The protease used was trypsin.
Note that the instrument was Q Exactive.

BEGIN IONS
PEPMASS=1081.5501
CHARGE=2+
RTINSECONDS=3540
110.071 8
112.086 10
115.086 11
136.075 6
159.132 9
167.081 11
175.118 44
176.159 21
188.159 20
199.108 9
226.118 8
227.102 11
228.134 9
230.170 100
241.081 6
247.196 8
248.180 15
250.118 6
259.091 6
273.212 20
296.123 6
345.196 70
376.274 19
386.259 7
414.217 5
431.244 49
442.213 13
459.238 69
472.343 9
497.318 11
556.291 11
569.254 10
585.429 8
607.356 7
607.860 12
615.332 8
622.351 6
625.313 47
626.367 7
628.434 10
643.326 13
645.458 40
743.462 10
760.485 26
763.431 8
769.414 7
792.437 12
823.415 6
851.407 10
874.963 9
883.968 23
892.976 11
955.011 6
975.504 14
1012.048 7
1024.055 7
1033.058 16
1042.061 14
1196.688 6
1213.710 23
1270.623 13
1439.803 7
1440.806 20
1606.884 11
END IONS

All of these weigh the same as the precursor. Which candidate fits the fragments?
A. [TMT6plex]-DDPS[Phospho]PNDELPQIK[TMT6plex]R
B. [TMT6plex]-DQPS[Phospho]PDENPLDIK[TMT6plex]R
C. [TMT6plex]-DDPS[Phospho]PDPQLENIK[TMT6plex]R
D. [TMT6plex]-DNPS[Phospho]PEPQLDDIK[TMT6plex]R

[TMT6plex]-DNPS[Phospho]PEPQLDDIK[TMT6plex]R, choice D. The matched b and y ions number 3 for A, 6 for B, 3 for C and 9 for D.

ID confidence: confident
Peaks accounted for:
mz,ion
112.086,immonium R-NH3
175.118,y1
199.108,int. PE-CO
226.118,int. PQ
227.102,int. PE
230.170,cleaved tag
345.196,b1
431.244,a2
442.213,b2-NH3
459.238,b2
556.291,b3
569.254,int. PQLDD
607.356,y8²⁺
625.313,b4-H3PO4
628.434,y3-NH3
645.458,y3
743.462,y4-NH3
760.485,y4
851.407,b6-H3PO4
1196.688,y8-NH3
1213.710,y8
1439.803,y10